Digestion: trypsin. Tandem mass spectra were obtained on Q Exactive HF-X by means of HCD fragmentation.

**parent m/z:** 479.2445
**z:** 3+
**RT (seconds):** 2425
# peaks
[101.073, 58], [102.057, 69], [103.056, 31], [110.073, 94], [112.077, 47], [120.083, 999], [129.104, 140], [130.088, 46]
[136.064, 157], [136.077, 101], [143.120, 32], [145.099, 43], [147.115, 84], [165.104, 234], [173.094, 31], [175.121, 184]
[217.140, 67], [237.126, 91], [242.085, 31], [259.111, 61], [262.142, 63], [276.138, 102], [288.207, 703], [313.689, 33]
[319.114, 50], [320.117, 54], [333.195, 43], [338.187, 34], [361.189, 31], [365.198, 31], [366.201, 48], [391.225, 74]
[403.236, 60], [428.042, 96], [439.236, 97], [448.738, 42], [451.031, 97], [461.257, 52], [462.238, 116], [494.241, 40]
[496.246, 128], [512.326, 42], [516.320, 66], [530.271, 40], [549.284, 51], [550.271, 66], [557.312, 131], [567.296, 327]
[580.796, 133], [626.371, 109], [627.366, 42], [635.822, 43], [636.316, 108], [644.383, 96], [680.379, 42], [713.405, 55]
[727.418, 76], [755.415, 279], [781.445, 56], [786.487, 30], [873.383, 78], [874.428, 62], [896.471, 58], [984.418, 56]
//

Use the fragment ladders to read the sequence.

The neutral mass calculated from the precursor m/z 479.2445 and charge 3+ is 1434.712 Da.

y series, reading in from the C-terminus, initial value water plus a proton (19.018):
y1 175.121: +156.103 = R
y2 288.207: +113.086 = L/I
y3 403.236: +115.029 = D
y4 516.320: +113.084 = L/I
y5 644.383: +128.063 = Q
y6 781.445: +137.062 = H
y7 896.471: +115.026 = D
Beyond the last y ion, up to the whole peptide (MH+): 539.25 = a gap (residues unknown)

Reading, N- to C-terminus: [539.25 Da]DHQLDLR (unresolved stretches are given as masses). Read L as L or I.

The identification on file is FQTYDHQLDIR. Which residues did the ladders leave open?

539.25 = FQTY (calculated 539.238)
Calculated mass 1434.689 Da; observed 1434.712 Da.

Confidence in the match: 0.99
Peaks accounted for: 101.073: immonium Q; 110.073: immonium H; 120.083: immonium F; 136.077: immonium Y; 175.121: y1; 259.111: b2-NH3; 276.138: b2; 288.207: y2; 313.689: y5-H2O++; 391.225: y6++; 403.236: y3; 448.738: y7++; 494.241: int DHQL; 516.320: y4; 530.271: y8++; 580.796: y9++; 626.371: y5-H2O; 635.822: y10-H2O++; 636.316: y10-NH3++; 644.383: y5; 781.445: y6; 896.471: y7